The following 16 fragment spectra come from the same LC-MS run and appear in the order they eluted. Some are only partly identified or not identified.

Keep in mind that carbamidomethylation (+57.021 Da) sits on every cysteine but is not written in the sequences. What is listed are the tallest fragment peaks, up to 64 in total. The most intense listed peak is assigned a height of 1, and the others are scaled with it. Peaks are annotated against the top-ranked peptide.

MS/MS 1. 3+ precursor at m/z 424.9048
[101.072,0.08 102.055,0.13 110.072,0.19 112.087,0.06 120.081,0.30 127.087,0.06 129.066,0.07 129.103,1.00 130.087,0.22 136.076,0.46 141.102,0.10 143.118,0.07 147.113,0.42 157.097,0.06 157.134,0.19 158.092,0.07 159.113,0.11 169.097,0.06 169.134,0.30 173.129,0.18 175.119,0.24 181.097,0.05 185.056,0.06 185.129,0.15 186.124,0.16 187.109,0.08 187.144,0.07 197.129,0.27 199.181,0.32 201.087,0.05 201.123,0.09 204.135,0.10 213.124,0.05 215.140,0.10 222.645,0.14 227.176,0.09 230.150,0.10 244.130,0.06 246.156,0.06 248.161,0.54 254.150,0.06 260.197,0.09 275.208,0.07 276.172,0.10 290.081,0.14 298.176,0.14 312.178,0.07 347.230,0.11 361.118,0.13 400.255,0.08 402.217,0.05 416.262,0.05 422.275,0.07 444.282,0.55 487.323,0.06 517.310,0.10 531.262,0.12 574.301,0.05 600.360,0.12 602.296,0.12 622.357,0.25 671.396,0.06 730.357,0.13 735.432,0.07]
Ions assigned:
y1+ +K	147.11
y2+ +T	248.16
y3+ +V	347.23
y4+ +P	444.28
y4++	222.65
b3+ +KIC	402.22
b4+ +E	531.26
b5+ +A	602.30
b7+ +AG	730.36
y1-H2O+	129.10
y1-NH3+	130.09
y2-H2O+	230.15
a5+	574.30
internal-GVP	254.15
internal-PVT	298.18
internal-CEA	361.12
immonium E	102.06
Shortlist:
#1 KICEAAGVPVTK: almost certain

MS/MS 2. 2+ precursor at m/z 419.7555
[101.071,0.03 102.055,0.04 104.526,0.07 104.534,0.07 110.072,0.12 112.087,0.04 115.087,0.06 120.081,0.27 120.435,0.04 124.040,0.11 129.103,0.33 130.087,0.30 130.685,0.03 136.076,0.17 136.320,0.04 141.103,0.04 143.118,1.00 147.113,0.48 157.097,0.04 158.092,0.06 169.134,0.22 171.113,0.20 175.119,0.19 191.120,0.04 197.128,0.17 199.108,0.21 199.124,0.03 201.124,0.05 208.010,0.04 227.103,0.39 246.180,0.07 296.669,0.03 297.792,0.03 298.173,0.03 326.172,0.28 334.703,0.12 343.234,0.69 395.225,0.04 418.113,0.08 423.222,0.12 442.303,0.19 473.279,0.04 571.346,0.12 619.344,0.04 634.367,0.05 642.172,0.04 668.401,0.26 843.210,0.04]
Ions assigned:
y1+ +K	147.11
y2+ +V	246.18
y3+ +P	343.23
y4+ +V	442.30
y5+ +E	571.35
y6+ +P	668.40
y6++	334.70
b2+ +AV	171.11
y1-H2O+	129.10
y1-NH3+	130.09
a2+	143.12
internal-VP-CO	169.13
internal-VP	197.13
internal-PE-CO	199.11
internal-PE	227.10
internal-VPE	326.17
internal-PEVP	423.22
immonium E	102.06
Shortlist:
#1 AVPEVPVK: almost certain

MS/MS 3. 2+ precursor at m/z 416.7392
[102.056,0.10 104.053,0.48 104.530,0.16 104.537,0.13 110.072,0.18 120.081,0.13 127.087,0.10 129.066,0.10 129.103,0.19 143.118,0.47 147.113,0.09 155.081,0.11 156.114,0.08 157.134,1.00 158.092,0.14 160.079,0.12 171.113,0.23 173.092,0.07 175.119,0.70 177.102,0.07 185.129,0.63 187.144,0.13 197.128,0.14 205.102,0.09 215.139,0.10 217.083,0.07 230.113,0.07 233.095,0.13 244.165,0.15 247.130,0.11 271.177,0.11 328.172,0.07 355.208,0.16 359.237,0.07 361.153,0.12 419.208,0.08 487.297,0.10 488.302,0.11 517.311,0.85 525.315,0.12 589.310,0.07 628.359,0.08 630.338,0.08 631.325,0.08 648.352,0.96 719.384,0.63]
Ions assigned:
y1+ +R	175.12
y3+ +AI	359.24
y5+ +TG	517.31
y6+ +M	648.35
y7+ +A	719.38
b2+ +LA	185.13
y1-NH3+	158.09
y2-NH3+	271.18
y6-H2O+	630.34
y6-NH3+	631.33
a2+	157.13
internal-GA	129.07
internal-MT-CO	205.10
internal-TGA	230.11
internal-MT	233.10
internal-AMTG	361.15
immonium M	104.05
Shortlist:
#1 LAMTGAIR: almost certain

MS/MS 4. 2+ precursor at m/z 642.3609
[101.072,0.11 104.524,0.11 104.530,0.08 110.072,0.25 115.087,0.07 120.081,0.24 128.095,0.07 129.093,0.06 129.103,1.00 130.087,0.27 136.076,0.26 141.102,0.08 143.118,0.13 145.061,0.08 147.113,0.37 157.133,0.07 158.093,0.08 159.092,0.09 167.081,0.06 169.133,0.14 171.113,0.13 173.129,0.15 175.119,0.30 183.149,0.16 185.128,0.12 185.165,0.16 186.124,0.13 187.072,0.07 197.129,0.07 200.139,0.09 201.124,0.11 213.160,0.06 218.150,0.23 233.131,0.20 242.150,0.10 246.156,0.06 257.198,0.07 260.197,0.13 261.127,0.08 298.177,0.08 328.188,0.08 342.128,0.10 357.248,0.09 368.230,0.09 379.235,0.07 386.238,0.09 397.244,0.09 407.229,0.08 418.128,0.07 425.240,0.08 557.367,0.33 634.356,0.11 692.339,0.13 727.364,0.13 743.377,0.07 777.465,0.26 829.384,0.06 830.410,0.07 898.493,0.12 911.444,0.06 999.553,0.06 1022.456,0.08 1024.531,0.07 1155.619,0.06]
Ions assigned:
y1+ +K	147.11
y2+ +L	260.20
y5+ +PSL	557.37
y8+ +PED	898.49
y9+ +T	999.55
y11+ +GV	1155.62
b2+ +KG	186.12
b4+ +VT	386.24
b7+ +PED	727.36
b9+ +PS	911.44
b10+ +L	1024.53
y1-H2O+	129.10
y1-NH3+	130.09
y6-NH3++	328.19
b4-H2O+	368.23
a3+	257.20
internal-VTP	298.18
internal-PED	342.13
Shortlist:
#1 KGVTPEDPSLLK: almost certain

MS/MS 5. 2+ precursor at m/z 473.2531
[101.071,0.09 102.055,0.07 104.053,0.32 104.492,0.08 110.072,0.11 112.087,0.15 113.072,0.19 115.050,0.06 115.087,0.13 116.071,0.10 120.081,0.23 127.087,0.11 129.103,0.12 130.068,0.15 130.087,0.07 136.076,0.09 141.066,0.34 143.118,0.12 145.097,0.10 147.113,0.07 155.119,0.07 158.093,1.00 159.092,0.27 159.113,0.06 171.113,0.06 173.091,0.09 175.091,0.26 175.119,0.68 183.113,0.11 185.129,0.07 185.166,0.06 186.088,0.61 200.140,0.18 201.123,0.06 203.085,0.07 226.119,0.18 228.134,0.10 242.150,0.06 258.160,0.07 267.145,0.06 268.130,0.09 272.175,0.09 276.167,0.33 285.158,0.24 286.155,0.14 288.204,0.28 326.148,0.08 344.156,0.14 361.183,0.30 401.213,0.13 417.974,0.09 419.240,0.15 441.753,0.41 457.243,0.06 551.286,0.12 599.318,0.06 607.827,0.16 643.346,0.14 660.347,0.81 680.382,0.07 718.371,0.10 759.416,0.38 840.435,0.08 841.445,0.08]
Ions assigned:
y1+ +R	175.12
y2+ +T	276.17
y6+	718.37
b2+ +NL	228.13
y1-NH3+	158.09
y2-H2O+	258.16
a2+	200.14
immonium R-NH3	112.09
Shortlist:
#1 NLDIVDTR: about even
#2 NAVWLGER via the M+1 peak: less likely

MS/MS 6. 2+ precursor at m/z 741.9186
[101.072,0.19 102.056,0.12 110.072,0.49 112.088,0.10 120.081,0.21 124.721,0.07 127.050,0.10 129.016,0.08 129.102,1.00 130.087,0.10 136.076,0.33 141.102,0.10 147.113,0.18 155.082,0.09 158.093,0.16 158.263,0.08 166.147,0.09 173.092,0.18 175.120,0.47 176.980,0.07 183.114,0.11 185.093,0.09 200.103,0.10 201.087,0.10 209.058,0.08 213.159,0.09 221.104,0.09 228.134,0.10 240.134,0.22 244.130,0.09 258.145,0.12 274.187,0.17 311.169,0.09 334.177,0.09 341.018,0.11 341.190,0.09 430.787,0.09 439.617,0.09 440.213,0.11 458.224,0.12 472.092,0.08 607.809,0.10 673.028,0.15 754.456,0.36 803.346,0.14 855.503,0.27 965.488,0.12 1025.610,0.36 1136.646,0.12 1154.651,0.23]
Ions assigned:
y1+ +R	175.12
y7+	754.46
y8+ +T	855.50
y10+ +GI	1025.61
y11+ +E	1154.65
b2+ +AE	201.09
b4+ +KE	458.22
y1-NH3+	158.09
y11-H2O+	1136.65
b3-H2O+	311.17
b4-H2O+	440.21
a2+	173.09
immonium Q	101.07
immonium E	102.06
immonium R-NH3	112.09
Shortlist:
#1 AEKEGITPQALVAR: highly likely

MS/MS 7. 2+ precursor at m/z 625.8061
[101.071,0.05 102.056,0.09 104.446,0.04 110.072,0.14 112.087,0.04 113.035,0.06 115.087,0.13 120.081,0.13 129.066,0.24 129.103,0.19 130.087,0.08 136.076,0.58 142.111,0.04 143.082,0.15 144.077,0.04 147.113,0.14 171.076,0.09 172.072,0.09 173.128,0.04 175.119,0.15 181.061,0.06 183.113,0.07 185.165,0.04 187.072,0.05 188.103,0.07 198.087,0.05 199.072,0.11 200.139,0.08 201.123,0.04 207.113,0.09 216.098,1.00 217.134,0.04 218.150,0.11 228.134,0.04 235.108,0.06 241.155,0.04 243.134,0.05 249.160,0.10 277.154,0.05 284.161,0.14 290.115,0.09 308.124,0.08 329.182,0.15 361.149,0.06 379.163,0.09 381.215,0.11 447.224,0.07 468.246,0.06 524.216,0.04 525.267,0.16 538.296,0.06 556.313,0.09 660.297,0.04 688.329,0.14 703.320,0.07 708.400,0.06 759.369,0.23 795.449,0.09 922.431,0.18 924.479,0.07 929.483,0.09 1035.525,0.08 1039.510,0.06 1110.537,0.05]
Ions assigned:
y1+ +K	147.11
y2+ +A	218.15
y3+ +Y	381.22
y4+ +S	468.25
y5+ +G	525.27
y6+ +Y	688.33
y7+ +A	759.37
y8+ +Y	922.43
y9+ +L	1035.53
b2+ +TN	216.10
b3+ +L	329.18
y1-H2O+	129.10
y1-NH3+	130.09
y2-H2O+	200.14
y2-NH3+	201.12
b2-H2O+	198.09
b2-NH3+	199.07
a2+	188.10
internal-YA-CO	207.11
internal-NL	228.13
internal-YA	235.11
internal-LY-CO	249.16
internal-LY	277.15
internal-YGS-H2O	290.12
internal-YGS	308.12
internal-AYGS	379.16
immonium Y	136.08
Shortlist:
#1 TNLYAYGSYAK: almost certain

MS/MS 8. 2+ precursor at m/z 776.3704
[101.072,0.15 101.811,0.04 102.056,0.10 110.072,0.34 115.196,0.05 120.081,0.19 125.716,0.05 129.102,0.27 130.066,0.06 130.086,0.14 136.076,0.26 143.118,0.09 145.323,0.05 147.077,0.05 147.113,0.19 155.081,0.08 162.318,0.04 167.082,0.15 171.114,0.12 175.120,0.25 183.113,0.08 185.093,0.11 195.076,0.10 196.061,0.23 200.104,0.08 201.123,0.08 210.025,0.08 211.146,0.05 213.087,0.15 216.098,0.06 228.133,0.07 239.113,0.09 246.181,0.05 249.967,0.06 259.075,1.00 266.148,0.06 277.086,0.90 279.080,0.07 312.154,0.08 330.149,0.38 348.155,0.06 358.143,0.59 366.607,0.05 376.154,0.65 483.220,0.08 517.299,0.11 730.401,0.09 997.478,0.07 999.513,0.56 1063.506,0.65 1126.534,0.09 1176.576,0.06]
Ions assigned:
y1+ +K	147.11
y2+ +V	246.18
y10+	1063.51
b2+ +EM[Oxidation]	277.09
b3+ +V	376.15
y1-H2O+	129.10
y1-NH3+	130.09
y5-CH4SO+	517.30
y10-CH4SO+	999.51
b2-CH4SO+	213.09
b2-H2O+	259.08
b3-CH4SO+	312.15
b3-H2O+	358.14
a1+	102.06
a3+	348.16
internal-PG	155.08
internal-TV-H2O	183.11
internal-TV	201.12
internal-PGDNV	483.22
Shortlist:
#1 EM[Oxidation]VLPGDNVSM[Oxidation]TVK: highly likely

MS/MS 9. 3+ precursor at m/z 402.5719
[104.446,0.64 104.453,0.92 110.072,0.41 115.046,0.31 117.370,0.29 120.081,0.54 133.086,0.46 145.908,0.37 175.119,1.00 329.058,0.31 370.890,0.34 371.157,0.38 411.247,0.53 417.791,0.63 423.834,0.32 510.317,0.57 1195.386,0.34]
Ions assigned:
y1+ +R	175.12
y3+ +VH	411.25
y4+ +V	510.32
internal-PSAD	371.16
immonium H	110.07
Shortlist:
#1 LPSADIVVVHR: highly likely

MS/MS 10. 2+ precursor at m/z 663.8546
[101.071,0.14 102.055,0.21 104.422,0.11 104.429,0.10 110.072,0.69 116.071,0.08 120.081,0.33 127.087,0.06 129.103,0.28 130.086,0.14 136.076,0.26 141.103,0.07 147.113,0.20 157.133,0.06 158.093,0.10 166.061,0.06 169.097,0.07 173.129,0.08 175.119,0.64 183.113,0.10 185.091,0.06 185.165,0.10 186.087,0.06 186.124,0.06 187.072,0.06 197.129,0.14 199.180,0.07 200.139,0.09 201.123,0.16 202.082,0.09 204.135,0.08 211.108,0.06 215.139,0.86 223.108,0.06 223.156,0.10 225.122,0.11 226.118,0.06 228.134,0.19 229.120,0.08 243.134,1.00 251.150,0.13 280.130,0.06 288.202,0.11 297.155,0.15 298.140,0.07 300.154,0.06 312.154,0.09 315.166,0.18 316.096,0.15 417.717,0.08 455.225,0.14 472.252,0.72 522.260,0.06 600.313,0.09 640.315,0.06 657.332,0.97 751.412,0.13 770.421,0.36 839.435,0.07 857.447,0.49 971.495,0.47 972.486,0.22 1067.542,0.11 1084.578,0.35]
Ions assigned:
y1+ +R	175.12
y4+ +PAE	472.25
y5+ +Q	600.31
y6+ +G	657.33
y7+ +L	770.42
y8+ +S	857.45
y9+ +N	971.50
y10+ +L	1084.58
b2+ +LE	243.13
y1-NH3+	158.09
y4-NH3+	455.23
y8-H2O+	839.44
y10-NH3+	1067.54
b2-H2O+	225.12
a2+	215.14
internal-PA-CO	141.10
internal-PA	169.10
internal-SL-CO	173.13
internal-SL-H2O	183.11
internal-GQ	186.09
internal-LN-CO	200.14
internal-SL	201.12
internal-NS	202.08
internal-QP	226.12
internal-LN	228.13
internal-PAE-H2O	280.13
internal-QPA	297.16
internal-PAE	298.14
internal-LNS	315.17
immonium Q	101.07
immonium E	102.06
Shortlist:
#1 LELNSLGQPAER: almost certain

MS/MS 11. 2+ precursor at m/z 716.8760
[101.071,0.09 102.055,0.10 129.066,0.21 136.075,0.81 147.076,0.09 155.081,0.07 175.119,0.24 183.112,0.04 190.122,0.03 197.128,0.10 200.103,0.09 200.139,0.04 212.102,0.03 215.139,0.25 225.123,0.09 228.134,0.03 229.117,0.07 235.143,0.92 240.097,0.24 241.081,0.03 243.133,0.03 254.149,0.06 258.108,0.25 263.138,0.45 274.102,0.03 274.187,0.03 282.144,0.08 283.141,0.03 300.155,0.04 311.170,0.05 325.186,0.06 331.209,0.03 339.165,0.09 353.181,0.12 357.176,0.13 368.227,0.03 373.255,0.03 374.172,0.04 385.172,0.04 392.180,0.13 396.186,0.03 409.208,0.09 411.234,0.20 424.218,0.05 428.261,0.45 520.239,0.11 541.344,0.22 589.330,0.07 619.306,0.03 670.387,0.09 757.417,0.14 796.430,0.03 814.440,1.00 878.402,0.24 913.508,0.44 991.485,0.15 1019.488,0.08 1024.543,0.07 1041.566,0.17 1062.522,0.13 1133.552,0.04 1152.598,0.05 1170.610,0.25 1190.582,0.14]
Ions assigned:
y1+ +R	175.12
y2+ +V	274.19
y3+ +G	331.21
y4+ +P	428.26
y5+ +L	541.34
y6+ +E	670.39
y7+ +S	757.42
y8+ +G	814.44
y9+ +V	913.51
y10+ +Q	1041.57
y11+ +E	1170.61
b2+ +YV	263.14
b3+ +E	392.18
b4+ +Q	520.24
b5+ +V	619.31
y4-NH3+	411.23
y8-H2O+	796.43
y10-NH3+	1024.54
y11-H2O+	1152.60
b3-H2O+	374.17
a2+	235.14
internal-PG	155.08
internal-QV-CO	200.14
internal-QV	228.13
internal-VE	229.12
internal-EQ-H2O	240.10
internal-PGV	254.15
internal-EQ	258.11
internal-GSE	274.10
internal-VEQ-H2O	339.17
internal-VEQ	357.18
immonium Q	101.07
immonium E	102.06
immonium Y	136.08
Shortlist:
#1 YVEQVGSELPGVR: almost certain
Further peaks fit a co-eluting peptide: EIGAALCESEVVR, 2+, precursor 716.86. Ions: b2+ 243.13, b3+ 300.16, y3+ 373.26, y5+ 589.33, y7+ 878.40, y8+ 991.49, y9+ 1062.52, y10+ 1133.55, y11+ 1190.58

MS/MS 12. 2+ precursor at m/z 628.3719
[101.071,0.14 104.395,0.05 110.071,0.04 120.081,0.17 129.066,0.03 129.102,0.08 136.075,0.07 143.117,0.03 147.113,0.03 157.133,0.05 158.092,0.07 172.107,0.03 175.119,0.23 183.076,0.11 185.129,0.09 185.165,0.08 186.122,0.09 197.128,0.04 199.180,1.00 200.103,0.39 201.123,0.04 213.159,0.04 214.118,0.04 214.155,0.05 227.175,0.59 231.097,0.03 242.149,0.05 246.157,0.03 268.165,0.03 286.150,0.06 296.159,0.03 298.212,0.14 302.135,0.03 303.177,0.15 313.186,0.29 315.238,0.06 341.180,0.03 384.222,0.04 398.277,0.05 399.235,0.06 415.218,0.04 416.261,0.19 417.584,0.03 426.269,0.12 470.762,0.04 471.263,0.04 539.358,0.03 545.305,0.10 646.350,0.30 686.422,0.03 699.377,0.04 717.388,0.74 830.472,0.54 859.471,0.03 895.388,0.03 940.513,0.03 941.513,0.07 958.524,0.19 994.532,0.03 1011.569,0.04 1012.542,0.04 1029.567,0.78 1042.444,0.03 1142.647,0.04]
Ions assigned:
y1+ +R	175.12
y2+ +A	246.16
y3+ +G	303.18
y4+ +I	416.26
y5+ +E	545.31
y6+ +T	646.35
y7+ +A	717.39
y8+ +L	830.47
y9+ +Q	958.52
y10+ +A	1029.57
y11+ +I	1142.65
b2+ +II	227.18
b3+ +A	298.21
b4+ +Q	426.27
b5+ +L	539.36
y1-NH3+	158.09
y3-NH3+	286.15
y4-NH3+	399.24
y7-H2O+	699.38
y9-H2O+	940.51
y9-H2O++	470.76
y10-NH3+	1012.54
a2+	199.18
a4+	398.28
internal-GA	129.07
internal-IA-CO	157.13
internal-AQ-CO	172.11
internal-IA	185.13
internal-AQ	200.10
internal-QL-CO	214.16
internal-TE	231.10
internal-QL	242.15
internal-ATE	302.14
internal-IAQ	313.19
internal-AQLA	384.22
internal-LATE	415.22
immonium Q	101.07
Shortlist:
#1 IIAQLATEIGAR: almost certain

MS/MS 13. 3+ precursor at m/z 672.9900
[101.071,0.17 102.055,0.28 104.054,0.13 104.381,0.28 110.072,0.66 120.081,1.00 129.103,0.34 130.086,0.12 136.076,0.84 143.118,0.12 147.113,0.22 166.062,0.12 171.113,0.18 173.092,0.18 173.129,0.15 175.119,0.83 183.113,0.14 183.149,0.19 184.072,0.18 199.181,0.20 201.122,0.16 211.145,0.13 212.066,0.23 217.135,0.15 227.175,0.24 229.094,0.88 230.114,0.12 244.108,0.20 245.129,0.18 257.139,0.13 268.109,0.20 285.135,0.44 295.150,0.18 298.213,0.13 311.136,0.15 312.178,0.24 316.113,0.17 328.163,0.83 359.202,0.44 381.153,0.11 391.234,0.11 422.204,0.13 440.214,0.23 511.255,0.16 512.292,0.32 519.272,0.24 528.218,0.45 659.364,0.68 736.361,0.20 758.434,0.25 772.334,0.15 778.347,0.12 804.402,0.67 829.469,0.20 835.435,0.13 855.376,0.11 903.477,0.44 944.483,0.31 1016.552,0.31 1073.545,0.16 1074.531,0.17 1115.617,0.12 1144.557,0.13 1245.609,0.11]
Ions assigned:
y1+ +R	175.12
y2+ +H	312.18
y4+ +SI	512.29
y5+ +F	659.36
y6+ +V	758.43
y7+ +A	829.47
y8+ +D	944.48
y9+ +E	1073.55
y10+ +A	1144.56
y11+ +T	1245.61
b2+ +FH	285.14
b4++ +DG	229.09
b5+ +A	528.22
b7+ +PF	772.33
y2-NH3+	295.15
y13-H2O++	736.36
b8-H2O+	855.38
a2+	257.14
internal-AV-CO	143.12
internal-AV	171.11
internal-TA	173.09
internal-SI-CO	173.13
internal-SI-H2O	183.11
internal-SI	201.12
internal-PF-CO	217.14
internal-PF	245.13
internal-AED	316.11
internal-HDGA	381.15
immonium E	102.06
immonium H	110.07
immonium F	120.08
Shortlist:
#1 FHDGAPFTAEDAVFSIHR: almost certain

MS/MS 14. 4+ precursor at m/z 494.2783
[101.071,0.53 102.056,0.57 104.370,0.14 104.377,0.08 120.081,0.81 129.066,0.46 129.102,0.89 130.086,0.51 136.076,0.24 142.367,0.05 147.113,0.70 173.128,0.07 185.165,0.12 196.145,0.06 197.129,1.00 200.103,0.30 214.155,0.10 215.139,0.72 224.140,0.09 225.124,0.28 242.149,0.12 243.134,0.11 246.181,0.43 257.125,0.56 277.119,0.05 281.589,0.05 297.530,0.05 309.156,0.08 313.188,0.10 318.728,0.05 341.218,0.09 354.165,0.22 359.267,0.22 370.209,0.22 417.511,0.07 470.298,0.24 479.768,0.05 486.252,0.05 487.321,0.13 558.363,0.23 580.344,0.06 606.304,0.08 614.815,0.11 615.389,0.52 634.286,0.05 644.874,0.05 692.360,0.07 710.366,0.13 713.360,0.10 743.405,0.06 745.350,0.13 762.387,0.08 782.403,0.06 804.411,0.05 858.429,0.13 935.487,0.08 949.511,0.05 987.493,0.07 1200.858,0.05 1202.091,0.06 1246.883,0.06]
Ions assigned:
y1+ +K	147.11
y2+ +V	246.18
y3+ +L	359.27
y4+ +Q	487.32
y5+ +A	558.36
y6+ +G	615.39
b2+ +EI	243.13
y1-H2O+	129.10
y1-NH3+	130.09
y4-NH3+	470.30
b2-H2O+	225.12
b3-H2O+	354.17
b6-H2O+	710.37
b10-H2O++	614.82
a1+	102.06
a2+	215.14
internal-GA	129.07
internal-AQ	200.10
internal-QL-CO	214.16
internal-QL	242.15
internal-GAQ	257.13
internal-FE	277.12
internal-AQL	313.19
internal-QLV	341.22
internal-IGAQ	370.21
internal-ELKD	486.25
immonium Q	101.07
immonium F	120.08
Shortlist:
#1 EIELKDKFENIGAQLVK: highly likely

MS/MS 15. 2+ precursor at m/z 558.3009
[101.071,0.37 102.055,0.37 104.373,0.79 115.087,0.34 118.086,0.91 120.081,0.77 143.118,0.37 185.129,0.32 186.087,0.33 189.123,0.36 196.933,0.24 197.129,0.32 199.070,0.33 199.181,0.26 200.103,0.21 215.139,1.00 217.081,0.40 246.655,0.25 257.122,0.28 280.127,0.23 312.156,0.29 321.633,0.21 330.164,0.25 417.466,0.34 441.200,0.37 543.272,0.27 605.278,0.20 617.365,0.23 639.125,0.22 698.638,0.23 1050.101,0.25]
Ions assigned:
y1+ +V	118.09
y2+ +A	189.12
b3+ +EIS	330.16
b3-H2O+	312.16
b4-H2O+	441.20
a1+	102.06
a2+	215.14
internal-GGA	186.09
internal-GAA	200.10
internal-GGAA	257.12
Shortlist:
#1 EISEIVGGAAAV: highly likely

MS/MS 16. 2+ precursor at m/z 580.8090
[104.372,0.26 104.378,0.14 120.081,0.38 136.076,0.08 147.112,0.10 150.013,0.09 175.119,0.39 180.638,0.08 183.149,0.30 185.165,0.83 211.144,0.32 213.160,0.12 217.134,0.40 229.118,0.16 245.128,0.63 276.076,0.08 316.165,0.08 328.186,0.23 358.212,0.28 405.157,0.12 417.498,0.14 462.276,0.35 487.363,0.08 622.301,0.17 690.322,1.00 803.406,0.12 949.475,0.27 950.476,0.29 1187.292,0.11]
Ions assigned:
y1+ +R	175.12
y6+	690.32
y7+ +I	803.41
y8+ +F	950.48
b2+ +LP	211.14
b3+ +F	358.21
a2+	183.15
internal-PF-CO	217.13
internal-PF	245.13
immonium F	120.08
Shortlist:
#1 LPFIPMTADR: highly likely

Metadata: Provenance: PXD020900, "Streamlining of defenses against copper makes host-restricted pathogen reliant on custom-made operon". The sample was obtained from Bordetella bronchiseptica. French press lysis; ultracentrifugation into soluble and insoluble fractions; short SDS-PAGE stacking, one gel slice per sample, in-gel trypsin digestion; nanoLC C18 500 mm, 170 min gradient; Q Exactive HCD top-15 DDA. Sample conditions: material: cells; medium: Stainer-Scholte medium. The proteins underwent trypsin digestion. These spectra were measured on Q Exactive.